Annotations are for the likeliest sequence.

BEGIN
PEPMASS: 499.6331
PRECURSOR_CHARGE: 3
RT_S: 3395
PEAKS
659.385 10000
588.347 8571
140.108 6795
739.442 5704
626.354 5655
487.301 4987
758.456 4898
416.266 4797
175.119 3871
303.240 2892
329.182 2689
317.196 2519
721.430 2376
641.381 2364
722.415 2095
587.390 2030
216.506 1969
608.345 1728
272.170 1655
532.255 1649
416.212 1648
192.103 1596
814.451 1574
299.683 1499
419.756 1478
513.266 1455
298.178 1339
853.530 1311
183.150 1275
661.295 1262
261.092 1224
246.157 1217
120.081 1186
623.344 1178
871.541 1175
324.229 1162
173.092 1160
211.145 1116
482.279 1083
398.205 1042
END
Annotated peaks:
ion	m/z
AT internal	173.092
y1	175.119
PI-CO internal	183.150
PI internal	211.145
y2	246.157
SPI internal	298.178
y3	317.196
PIL internal	324.229
b3	329.182
b4-H2O	398.205
b4	416.212
y4	416.266
b8^2+	419.756
y5	487.301
b5	513.266
y6	588.347
b6-H2O	608.345
b6	626.354
y7-H2O	641.381
y7	659.385
b7-H2O	721.430
b7-NH3	722.415
b7	739.442
y8	758.456
y9-H2O	853.530
y9	871.541
Hits:
* SGK(+56.03)SPILVATAVAAR	0.75

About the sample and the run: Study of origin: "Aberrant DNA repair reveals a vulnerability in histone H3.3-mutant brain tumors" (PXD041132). The sample was sourced from Homo sapiens. Sample details: strain: U2OS; material: cells (histone gel bands from total extract). The protease used was trypsin. Acquired on Q Exactive HF with HCD.